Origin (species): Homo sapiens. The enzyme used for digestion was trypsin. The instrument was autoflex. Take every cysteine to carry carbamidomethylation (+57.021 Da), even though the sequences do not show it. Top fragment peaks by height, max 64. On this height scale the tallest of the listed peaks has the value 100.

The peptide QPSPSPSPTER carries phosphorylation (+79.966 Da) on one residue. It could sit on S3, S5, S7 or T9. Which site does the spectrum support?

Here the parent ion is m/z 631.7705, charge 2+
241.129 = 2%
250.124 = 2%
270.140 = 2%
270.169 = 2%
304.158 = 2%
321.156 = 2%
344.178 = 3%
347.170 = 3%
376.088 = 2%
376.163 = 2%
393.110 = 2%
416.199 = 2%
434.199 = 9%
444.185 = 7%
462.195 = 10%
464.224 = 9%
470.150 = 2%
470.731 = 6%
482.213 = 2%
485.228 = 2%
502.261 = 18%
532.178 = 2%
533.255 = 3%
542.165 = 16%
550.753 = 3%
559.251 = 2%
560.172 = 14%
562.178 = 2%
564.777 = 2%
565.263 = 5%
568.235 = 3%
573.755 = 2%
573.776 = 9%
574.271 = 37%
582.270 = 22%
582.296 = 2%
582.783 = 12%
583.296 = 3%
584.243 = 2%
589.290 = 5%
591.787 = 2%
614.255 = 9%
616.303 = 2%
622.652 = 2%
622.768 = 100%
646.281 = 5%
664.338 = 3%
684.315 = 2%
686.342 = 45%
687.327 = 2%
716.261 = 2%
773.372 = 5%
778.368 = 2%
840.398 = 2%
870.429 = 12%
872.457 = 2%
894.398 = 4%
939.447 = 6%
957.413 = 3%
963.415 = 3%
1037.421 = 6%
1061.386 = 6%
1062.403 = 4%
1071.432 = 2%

The observation of b3 at 393.110, y7 at 773.372 and y8 at 870.429 is consistent with S3 and inconsistent with S5. y5 at 589.290, y6 at 686.342 and y8 at 870.429 can be explained by S3 but not by S7. Modification at S3 explains y4 at 502.261, y6 at 686.342 and y8 at 870.429; modification at T9 does not. S3 is the modified position, so the peptide reads QPS(+79.97)PSPSPTER.

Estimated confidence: very high, 99%
Fragment matches: 304.158 (y2), 376.088 (b3-NH3), 393.110 (b3), 485.228 (y4-NH3), 502.261 (y4), 560.172 (b5-NH3), 582.783 (precursor-H3PO4++), 589.290 (y5), 622.768 (precursor-H2O++), 686.342 (y6), 773.372 (y7), 870.429 (y8), 939.447 (y9-H3PO4), 1037.421 (y9)